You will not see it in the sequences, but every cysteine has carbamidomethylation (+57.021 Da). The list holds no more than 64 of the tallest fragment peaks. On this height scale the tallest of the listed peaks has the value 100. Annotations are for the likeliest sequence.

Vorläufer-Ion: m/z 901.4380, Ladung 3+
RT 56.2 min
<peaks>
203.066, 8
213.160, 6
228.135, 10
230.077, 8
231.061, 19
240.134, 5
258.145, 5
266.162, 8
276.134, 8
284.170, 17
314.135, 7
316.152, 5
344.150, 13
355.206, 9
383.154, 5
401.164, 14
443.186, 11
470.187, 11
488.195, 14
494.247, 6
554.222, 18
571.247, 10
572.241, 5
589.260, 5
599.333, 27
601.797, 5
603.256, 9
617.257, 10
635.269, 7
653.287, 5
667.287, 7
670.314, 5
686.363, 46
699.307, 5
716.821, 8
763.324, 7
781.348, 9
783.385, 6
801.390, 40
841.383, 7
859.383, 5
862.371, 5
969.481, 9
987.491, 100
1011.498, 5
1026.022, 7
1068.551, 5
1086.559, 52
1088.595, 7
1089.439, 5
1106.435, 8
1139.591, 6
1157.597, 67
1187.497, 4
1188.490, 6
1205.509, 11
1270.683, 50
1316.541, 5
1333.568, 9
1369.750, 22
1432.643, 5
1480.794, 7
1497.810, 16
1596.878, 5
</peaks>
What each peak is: y2+ at 284.17 | y3+ at 355.21 | y5+ at 599.33 | y6+ at 686.36 | y7+ at 801.39 | y9+ at 987.49 | y9++ at 494.25 | y10+ at 1086.56 | y11+ at 1157.60 | y12+ at 1270.68 | y13+ at 1369.75 | y14+ at 1497.81 | y15+ at 1596.88 | b2+ at 231.06 | b3+ at 344.15 | b4+ at 401.16 | b5+ at 488.20 | b6+ at 635.27 | b7+ at 763.32 | b10+ at 1106.44 | b11+ at 1205.51 | b12+ at 1333.57 | b13+ at 1432.64 | y2-H2O+ at 266.16 | y7-H2O+ at 783.39 | y9-H2O+ at 969.48 | y10-H2O+ at 1068.55 | y11-H2O+ at 1139.59 | y14-NH3+ at 1480.79 | y19-NH3++ at 1026.02 | b4-H2O+ at 383.15 | b5-H2O+ at 470.19 | b6-H2O+ at 617.26 | b11-H2O+ at 1187.50 | b11-NH3+ at 1188.49 | b12-NH3+ at 1316.54 | a2+ at 203.07 | a3+ at 316.15 | int VL at 213.16 | int VQ at 228.14 | int ND at 230.08 | int LGS-H2O at 240.13 | int LGS at 258.15 | int FQ at 276.13 | int NDNV at 443.19
Best candidate: DDLGSFQNDNVQVLAVSVDSPFAHK
Est. probability: 99%
Other contenders: none
PTMs: none | Formula: C118H180N32O41 | Mass error: -2.3 ppm | Explained intensity: 85% | Bonds covered: 18 of 24 | Measured neutral mass: 2701.292 Da | Order not shown by the fragments: N8-N10, S17-V18, P21-F22, H24-K25

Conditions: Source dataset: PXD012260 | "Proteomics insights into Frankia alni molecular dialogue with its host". This one is from Frankia alni ACN14a. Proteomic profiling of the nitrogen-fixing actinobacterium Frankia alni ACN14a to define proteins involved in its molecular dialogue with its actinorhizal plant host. Recorded for this sample: strain: ACN14a. The peptides result from digestion with trypsin. Instrument used: Q Exactive.